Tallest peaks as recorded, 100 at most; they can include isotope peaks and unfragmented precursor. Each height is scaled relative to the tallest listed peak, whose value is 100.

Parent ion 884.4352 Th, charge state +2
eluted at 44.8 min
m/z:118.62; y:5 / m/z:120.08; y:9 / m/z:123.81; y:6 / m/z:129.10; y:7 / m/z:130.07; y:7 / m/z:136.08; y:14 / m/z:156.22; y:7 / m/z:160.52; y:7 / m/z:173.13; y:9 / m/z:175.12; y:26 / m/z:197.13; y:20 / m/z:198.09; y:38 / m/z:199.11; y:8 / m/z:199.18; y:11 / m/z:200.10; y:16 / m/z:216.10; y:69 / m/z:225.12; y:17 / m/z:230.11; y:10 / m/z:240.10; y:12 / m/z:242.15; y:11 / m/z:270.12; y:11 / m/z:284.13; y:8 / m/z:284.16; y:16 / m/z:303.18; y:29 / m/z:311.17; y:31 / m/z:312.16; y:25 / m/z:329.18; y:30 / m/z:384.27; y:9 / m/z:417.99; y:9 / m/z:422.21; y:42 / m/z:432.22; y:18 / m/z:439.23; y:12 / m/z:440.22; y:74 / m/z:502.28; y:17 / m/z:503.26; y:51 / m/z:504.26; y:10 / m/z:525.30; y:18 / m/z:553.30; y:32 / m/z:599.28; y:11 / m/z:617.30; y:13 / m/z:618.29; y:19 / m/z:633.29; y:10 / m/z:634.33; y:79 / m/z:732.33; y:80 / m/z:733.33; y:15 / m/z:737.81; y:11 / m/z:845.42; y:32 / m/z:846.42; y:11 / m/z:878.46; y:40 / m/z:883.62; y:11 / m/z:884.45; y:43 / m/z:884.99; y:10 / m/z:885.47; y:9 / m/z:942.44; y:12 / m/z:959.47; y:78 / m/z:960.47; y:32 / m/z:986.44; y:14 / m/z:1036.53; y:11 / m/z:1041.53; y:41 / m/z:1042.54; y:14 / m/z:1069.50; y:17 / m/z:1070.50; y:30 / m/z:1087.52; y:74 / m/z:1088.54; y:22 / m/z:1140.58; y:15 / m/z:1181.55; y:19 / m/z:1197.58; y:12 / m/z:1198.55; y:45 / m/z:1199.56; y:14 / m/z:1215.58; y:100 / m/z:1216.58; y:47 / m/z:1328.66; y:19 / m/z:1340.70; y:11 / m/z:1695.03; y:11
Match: (-17.03)-QISQIQQNINDAEQR [confident, 99%]
Molecular formula: C72H118N24O28; Explained intensity: 66%; Backbone bonds with an ion: 13 of 14; Protein: Keratin, type II cytoskeletal 1 (Krt1, P04104); Organism: Mus musculus; Observed mass: 1766.856 Da; Order not shown by the fragments: Q1-I2
Peak identities: 175.12 = y1, 197.13 = a2, 198.09 = int SQ-H2O, 216.10 = int SQ, 225.12 = b2, 284.16 = a3, 303.18 = y2, 311.17 = int ISQ-H2O, 312.16 = b3, 329.18 = int ISQ, 422.21 = b4-H2O, 432.22 = y3, 440.22 = b4, 503.26 = y4, 525.30 = a5, 553.30 = b5, 599.28 = y10-H2O++, 618.29 = y5, 732.33 = y6, 733.33 = y6 isotope, 845.42 = y7, 846.42 = y7 isotope, 942.44 = y8-NH3, 959.47 = y8, 960.47 = y8 isotope, 1069.50 = y9-H2O, 1070.50 = y9-NH3, 1087.52 = y9, 1197.58 = y10-H2O, 1198.55 = y10-NH3, 1199.56 = y10-NH3 isotope, 1215.58 = y10, 1216.58 = y10 isotope, 1328.66 = y11

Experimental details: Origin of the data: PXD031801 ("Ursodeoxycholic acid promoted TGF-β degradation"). The sample comes from Mus musculus. Sample details: strain: HEK293T; material: immunoprecipitate from cells. The proteins were cleaved with trypsin. Instrument and fragmentation method: Orbitrap Fusion Lumos, HCD.